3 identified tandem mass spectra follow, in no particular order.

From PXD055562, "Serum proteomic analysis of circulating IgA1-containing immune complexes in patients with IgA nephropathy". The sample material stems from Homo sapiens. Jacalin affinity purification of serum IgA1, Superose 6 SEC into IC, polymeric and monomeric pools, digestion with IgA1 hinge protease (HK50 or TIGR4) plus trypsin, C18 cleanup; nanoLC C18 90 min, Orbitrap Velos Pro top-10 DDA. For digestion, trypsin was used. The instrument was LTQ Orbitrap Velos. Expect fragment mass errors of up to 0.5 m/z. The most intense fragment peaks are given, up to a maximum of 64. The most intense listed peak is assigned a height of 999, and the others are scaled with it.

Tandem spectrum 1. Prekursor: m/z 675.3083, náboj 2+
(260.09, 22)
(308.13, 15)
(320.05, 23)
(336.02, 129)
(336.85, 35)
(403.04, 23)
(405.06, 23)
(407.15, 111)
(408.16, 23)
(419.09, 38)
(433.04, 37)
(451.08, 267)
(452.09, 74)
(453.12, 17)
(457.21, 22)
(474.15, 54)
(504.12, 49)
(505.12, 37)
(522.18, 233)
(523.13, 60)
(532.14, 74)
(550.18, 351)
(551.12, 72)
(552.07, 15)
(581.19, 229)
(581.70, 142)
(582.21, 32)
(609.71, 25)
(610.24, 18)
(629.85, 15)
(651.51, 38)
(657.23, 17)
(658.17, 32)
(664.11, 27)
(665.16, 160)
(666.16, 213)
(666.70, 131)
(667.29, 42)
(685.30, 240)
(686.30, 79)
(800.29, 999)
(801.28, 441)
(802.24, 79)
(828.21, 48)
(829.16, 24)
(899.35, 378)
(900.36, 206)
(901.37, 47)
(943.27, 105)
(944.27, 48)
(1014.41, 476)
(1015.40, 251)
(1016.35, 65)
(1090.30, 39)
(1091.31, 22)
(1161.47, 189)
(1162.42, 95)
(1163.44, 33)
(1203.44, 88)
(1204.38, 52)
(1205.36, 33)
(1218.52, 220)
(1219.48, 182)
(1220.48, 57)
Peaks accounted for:
260.09	y2
407.15	y3
522.18	y4
685.30	y5
800.29	y6
899.35	y7
1014.41	y8
1161.47	y9
581.19	y9^2
1218.52	y10
609.71	y10^2
336.02	b3
451.08	b4
550.18	b5
665.16	b6
828.21	b7
943.27	b8
1090.30	b9
1203.44	b10
504.12	y4-H2O
433.04	b4-H2O
532.14	b5-H2O
308.13	a3
666.16	parent-H2O^2
408.16	y3 13C
452.09	b4 13C
523.13	y4 13C
551.12	b5 13C
686.30	y5 13C
801.28	y6 13C
829.16	b7 13C
900.36	y7 13C
944.27	b8 13C
1015.40	y8 13C
1091.31	b9 13C
1162.42	y9 13C
1204.38	b10 13C
1219.48	y10 13C
Peptide: MGFDVDYDFLK [secure, 99%]
Molecular formula: C63H88N12O19S; Protein: Inter-alpha-trypsin inhibitor heavy chain H2 (ITIH2, P19823)

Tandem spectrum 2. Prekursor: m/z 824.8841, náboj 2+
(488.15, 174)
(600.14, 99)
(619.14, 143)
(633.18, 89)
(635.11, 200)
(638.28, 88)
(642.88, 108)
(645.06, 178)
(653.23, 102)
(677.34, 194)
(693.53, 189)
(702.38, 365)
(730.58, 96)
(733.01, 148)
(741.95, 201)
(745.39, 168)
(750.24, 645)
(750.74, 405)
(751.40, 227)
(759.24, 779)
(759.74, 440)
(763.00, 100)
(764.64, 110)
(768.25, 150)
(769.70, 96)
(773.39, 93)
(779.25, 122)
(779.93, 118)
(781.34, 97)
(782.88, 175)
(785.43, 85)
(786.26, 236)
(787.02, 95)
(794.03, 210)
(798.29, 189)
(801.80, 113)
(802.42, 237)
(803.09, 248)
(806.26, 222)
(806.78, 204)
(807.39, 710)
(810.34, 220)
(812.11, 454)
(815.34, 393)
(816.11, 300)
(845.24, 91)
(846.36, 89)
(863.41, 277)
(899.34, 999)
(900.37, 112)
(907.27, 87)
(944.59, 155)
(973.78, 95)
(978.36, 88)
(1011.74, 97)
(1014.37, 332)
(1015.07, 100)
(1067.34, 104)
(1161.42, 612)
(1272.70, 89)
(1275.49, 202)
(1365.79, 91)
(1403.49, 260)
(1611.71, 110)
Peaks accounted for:
488.15	y4
635.11	y5
750.24	y6
863.41	y7
600.14	b5
786.26	b7
899.34	b8
1014.37	b9
1161.42	b10
1275.49	b11
1403.49	b12
702.38	b12^2
759.24	b13^2
768.25	b7-H2O
900.37	b8 13C
Peptide: AEDHFSVIDFNQNI [secure, 99%]
Molecular formula: C73H105N19O25; Protein: Inter-alpha-trypsin inhibitor heavy chain H2 (ITIH2, P19823)

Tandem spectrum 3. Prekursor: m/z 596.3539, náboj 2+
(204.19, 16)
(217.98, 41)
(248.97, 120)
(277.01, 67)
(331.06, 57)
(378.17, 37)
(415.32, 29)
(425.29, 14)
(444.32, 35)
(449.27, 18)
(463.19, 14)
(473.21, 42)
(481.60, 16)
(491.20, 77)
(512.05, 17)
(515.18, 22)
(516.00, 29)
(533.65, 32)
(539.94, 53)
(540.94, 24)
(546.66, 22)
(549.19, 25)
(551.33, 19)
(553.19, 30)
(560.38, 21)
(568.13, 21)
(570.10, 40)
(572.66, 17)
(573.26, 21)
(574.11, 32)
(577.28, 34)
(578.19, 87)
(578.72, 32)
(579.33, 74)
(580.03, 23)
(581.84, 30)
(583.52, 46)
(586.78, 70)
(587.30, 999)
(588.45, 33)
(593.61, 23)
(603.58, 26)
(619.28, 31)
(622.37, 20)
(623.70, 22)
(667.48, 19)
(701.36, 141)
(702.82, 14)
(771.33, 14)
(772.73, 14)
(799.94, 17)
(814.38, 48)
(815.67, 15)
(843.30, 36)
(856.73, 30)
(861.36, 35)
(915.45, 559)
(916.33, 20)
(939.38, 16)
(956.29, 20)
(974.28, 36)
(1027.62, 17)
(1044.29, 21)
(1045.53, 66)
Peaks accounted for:
217.98	y2
331.06	y3
444.32	y4
573.26	y5
701.36	y6
814.38	y7
915.45	y8
277.01	b2
378.17	b3
491.20	b4
619.28	b5
861.36	b7
1045.53	b9
473.21	b4-H2O
843.30	b7-H2O
248.97	a2
587.30	parent-H2O^2
916.33	y8 13C
Peptide: YLTIQELLAK [secure, 99%]
Molecular formula: C56H94N12O16; Protein: Inter-alpha-trypsin inhibitor heavy chain H1 (ITIH1, P19827)